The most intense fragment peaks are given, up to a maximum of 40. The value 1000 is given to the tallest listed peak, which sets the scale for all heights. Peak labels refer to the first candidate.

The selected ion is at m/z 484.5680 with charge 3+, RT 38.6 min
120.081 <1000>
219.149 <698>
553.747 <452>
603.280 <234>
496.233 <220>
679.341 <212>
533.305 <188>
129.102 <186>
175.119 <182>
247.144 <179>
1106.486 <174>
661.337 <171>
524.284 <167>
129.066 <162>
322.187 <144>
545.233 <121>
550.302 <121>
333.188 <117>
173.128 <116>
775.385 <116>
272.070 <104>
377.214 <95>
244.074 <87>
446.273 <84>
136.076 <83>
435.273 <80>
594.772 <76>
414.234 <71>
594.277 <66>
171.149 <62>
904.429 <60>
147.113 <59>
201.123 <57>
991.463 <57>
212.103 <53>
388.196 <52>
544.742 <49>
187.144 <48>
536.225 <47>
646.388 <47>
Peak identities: 175.119 [y1 +R]; 377.214 [y3 +TT]; 524.284 [y4 +F]; 661.337 [y5 +H]; 775.385 [y6 +N]; 388.196 [y6²⁺]; 904.429 [y7 +E]; 991.463 [y8 +S]; 496.233 [y8²⁺]; 1106.486 [y9 +N[+0.9840]]; 553.747 [y9²⁺]; 603.280 [y10²⁺ +V]; 247.144 [b2 +FV]; 544.742 [y9-H2O²⁺]; 545.233 [y9-NH3²⁺]; 594.277 [y10-H2O²⁺]; 594.772 [y10-NH3²⁺]; 219.149 [a2]; 120.081 [imm(F)]
Peptide candidates:
1. FVVN[+0.9840]SENHFTTR [0.99]
PTMs: deamidation on N4
Elemental formula: C64H94N18O21
Calculated monoisotopic mass: 1450.6841 Da
Mass error: -1.3 ppm
Backbone bonds with an ion: 9 of 11
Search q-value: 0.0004
Neutral mass: 1450.682 Da

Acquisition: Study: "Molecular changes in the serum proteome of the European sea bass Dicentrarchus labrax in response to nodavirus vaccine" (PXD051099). Biological source: Dicentrarchus labrax. Conditions of this sample: material: blood serum. The protease here was trypsin. Run on Orbitrap Exploris 480.